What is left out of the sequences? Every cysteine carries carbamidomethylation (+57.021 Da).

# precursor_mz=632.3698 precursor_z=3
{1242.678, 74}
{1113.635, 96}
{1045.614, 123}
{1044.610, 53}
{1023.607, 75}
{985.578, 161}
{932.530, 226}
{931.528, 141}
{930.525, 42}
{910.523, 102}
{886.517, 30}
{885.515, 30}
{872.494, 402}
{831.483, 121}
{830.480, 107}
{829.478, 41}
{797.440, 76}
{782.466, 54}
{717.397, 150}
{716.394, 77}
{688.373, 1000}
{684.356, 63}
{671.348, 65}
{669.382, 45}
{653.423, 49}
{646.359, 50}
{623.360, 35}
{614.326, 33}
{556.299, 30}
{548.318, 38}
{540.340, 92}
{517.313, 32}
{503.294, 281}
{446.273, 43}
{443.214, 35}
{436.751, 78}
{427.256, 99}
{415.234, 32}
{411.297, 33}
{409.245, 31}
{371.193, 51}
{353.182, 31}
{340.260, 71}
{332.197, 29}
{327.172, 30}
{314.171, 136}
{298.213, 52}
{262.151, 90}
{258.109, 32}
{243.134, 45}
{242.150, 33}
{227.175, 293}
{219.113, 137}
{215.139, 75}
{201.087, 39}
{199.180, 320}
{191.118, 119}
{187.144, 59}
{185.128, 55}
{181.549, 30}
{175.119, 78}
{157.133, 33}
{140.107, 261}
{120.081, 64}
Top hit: ILLAELEQLK[Propionyl]GQGK[Propionyl]SR 90%
Modifications: propionylation on K10 and propionylation on K14
Chemical formula: C84H147N23O26
Precursor error: -0.6 ppm
Intensity explained: 66%
Backbone bonds with an ion: 13 of 15
Protein's organism: Homo sapiens
Precursor neutral mass: 1894.088 Da
Residues whose order the peaks leave open: G11-Q12
Labelled peaks: int LA-CO 157.133, y1 175.119, int LA 185.128, a2 199.180, int AE 201.087, int EL-CO 215.139, b2 227.175, int QL 242.150, int EL 243.134, int EQ 258.109, y2 262.151, int LK[Propionyl] 298.213, int LAE 314.171, b3 340.260, int LEQ-H2O 353.182, int LEQ 371.193, b4 411.297, int LLAE 427.256, y7++ 436.751, int AELE 443.214, y3 446.273, y4 503.294, b5 540.340, y9-H2O++ 548.318, y5-NH3 614.326, b6 653.423, y11-H2O++ 669.382, y6-NH3 671.348, y6 688.373, b7 782.466, y7 872.494, b8 910.523, y8 985.578, b9 1023.607, y9 1113.635, y10 1242.678

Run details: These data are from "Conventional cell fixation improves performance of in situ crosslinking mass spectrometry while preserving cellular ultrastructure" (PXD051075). Organisms in this study: Escherichia coli and Homo sapiens. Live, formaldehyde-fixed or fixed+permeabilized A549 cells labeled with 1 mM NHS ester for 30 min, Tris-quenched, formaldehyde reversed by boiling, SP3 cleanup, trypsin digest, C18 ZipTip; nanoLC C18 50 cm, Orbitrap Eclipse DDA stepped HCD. Conditions of this sample: strain: A549; material: cells; treatment: 4% formaldehyde fixation; dose: 1 mM labeling reagent; time: 30 min labeling; medium: Ham's F-12K with 10% FBS. Protease for the digest: trypsin. Tandem mass spectra were obtained on Orbitrap Eclipse by means of HCD fragmentation.